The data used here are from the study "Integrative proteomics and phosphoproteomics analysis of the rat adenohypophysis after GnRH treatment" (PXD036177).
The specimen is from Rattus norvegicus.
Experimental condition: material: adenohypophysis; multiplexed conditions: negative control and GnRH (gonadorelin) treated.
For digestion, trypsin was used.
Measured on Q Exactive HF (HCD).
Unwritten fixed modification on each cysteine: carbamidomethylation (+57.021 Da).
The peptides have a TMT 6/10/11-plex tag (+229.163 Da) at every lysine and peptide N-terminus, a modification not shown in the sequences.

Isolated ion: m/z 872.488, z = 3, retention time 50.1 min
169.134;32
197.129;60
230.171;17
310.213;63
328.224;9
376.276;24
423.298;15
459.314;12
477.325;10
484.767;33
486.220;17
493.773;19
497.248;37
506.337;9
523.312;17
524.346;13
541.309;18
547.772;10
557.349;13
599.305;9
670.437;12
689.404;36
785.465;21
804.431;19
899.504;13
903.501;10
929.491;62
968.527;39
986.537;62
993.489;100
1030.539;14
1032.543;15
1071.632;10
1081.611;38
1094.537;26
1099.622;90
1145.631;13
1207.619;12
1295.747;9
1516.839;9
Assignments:
169.134: int(PV-CO)
197.129: int(PV)
230.171: whole tag
310.213: int(IPV)
328.224: int(LLT)
376.276: y1
423.298: int(IPVL)
459.314: y2-CH4SO
497.248: y7++
523.312: y2
524.346: int(PVLLT)
547.772: y8++
557.349: b3
670.437: b4
785.465: b5
899.504: b6
929.491: y7-CH4SO
968.527: b7-H2O
986.537: b7
993.489: y7
1030.539: y8-CH4SO
1071.632: a8
1081.611: b8-H2O
1094.537: y8
1099.622: b8
1207.619: y9
1295.747: b10
1516.839: y12
Sequence: VVELDNSIPVLLTPSGNDM[Oxidation]K
Estimated confidence: 0.99
Modified residues: oxidation on M19 | Cleavages seen: 12 of 19 | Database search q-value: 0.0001 | Residues the ladder does not order: V1-E3, P9-V10, P14-D18